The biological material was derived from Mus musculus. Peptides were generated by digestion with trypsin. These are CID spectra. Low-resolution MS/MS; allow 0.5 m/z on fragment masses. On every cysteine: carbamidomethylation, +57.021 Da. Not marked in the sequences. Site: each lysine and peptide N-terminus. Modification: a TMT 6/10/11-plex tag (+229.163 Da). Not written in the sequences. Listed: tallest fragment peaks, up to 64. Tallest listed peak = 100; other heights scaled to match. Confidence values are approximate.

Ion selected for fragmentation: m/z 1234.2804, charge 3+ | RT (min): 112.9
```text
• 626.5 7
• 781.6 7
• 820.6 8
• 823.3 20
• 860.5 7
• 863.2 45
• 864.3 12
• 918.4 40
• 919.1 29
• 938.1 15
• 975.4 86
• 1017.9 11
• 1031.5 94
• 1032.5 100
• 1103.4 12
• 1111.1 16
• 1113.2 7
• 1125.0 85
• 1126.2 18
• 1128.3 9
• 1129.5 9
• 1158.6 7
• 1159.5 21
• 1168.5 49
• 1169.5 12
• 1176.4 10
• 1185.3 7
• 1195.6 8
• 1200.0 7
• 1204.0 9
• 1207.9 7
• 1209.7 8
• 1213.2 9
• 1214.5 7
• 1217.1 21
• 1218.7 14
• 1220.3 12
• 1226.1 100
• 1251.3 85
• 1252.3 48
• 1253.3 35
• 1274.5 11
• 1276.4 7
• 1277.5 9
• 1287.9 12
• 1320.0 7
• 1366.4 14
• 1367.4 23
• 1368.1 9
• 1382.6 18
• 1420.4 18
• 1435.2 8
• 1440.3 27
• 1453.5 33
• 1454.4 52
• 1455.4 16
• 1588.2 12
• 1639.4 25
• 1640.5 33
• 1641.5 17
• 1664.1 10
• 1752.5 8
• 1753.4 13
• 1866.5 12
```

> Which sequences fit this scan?
1. FKEPPAFGPMCDLLWSDPSEDFGNEK, 99%

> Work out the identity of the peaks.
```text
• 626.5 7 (y9++)
• 781.6 7 (?)
• 820.6 8 (?)
• 823.3 20 (y5+)
• 860.5 7 (?)
• 863.2 45 (b3+)
• 864.3 12 (b3+ iso1)
• 918.4 40 (b12++)
• 919.1 29 (?)
• 938.1 15 (y6+)
• 975.4 86 (b13++)
• 1017.9 11 (?)
• 1031.5 94 (b14++)
• 1032.5 100 (?)
• 1103.4 12 (?)
• 1111.1 16 (?)
• 1113.2 7 (?)
• 1125.0 85 (b15++)
• 1126.2 18 (?)
• 1128.3 9 (b6+)
• 1129.5 9 (?)
• 1158.6 7 (?)
• 1159.5 21 (b16-NH3++ or b16-H2O++)
• 1168.5 49 (b16++)
• 1169.5 12 (?)
• 1176.4 10 (?)
• 1185.3 7 (y18++)
• 1195.6 8 (?)
• 1200.0 7 (?)
• 1204.0 9 (?)
• 1207.9 7 (?)
• 1209.7 8 (?)
• 1213.2 9 (y19++)
• 1214.5 7 (?)
• 1217.1 21 (?)
• 1218.7 14 (?)
• 1220.3 12 (?)
• 1226.1 100 (b17++)
• 1251.3 85 (y9+)
• 1252.3 48 (y9+ iso1)
• 1253.3 35 (?)
• 1274.5 11 (b18++)
• 1276.4 7 (?)
• 1277.5 9 (?)
• 1287.9 12 (?)
• 1320.0 7 (?)
• 1366.4 14 (y10+)
• 1367.4 23 (?)
• 1368.1 9 (?)
• 1382.6 18 (b20++)
• 1420.4 18 (?)
• 1435.2 8 (?)
• 1440.3 27 (?)
• 1453.5 33 (y11+)
• 1454.4 52 (?)
• 1455.4 16 (?)
• 1588.2 12 (?)
• 1639.4 25 (y12+)
• 1640.5 33 (?)
• 1641.5 17 (?)
• 1664.1 10 (?)
• 1752.5 8 (y13+)
• 1753.4 13 (?)
• 1866.5 12 (?)
```

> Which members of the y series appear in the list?
y5, y6, y9, y10, y11, y12, y13, y18 and y19.

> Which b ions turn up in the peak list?
b3, b6, b12, b13, b14, b15, b16, b17, b18 and b20.

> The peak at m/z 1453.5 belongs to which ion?
m/z 1453.5 corresponds to y11+, i.e. the last 11 residues (SDPSEDFGNEK), charge 1+.